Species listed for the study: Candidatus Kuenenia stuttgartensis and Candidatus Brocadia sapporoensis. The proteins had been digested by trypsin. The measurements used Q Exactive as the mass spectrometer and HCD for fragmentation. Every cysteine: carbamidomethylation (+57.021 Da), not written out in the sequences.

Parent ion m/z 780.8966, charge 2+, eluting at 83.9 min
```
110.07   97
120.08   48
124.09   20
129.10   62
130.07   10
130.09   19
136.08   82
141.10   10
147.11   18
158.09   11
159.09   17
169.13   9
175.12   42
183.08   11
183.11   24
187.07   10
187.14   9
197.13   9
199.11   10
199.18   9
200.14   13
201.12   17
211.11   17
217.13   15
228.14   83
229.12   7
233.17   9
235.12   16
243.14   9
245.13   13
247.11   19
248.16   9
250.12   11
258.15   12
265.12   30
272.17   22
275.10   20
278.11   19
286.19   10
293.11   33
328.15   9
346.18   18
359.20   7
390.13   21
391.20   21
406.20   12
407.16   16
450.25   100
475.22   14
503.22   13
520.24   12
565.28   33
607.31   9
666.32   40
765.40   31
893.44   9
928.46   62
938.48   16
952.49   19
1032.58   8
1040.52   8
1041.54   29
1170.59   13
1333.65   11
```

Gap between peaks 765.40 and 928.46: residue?
It works out to 163.06, which fits tyrosine (Y) (residue mass 163.06).

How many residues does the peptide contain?
13 residues long.

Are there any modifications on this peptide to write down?
Yes. Reportable: deamidation on N9.

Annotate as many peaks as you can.
imm. F	120.08
imm. Y	136.08
y1-NH3	158.09
y1	175.12
VT-H2O internal	183.11
a2	200.14
VT internal	201.12
b2-NH3	211.11
b2	228.14
EI internal	243.14
NY-CO internal	250.12
YE-CO internal	265.12
YE-H2O internal	275.10
NY internal	278.11
YE internal	293.11
b3	391.20
YEI internal	406.20
NYE internal	407.16
y4	450.25
b4-NH3	503.22
b4	520.24
y5	565.28
y6	666.32
y7	765.40
y8	928.46
y9	1041.54
y10	1170.59
y11	1333.65

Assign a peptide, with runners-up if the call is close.
LNYEIYVTN(deam)GAFR
P(correct): 0.99

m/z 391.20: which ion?
m/z 391.20 corresponds to b3, i.e. the first 3 residues (LNY), charge 1+.

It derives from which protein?
Phosphate-selective porin O and P (KSMBR1_3432, Q1Q6K6, Kuenenia stuttgartiensis), residues 273 to 285.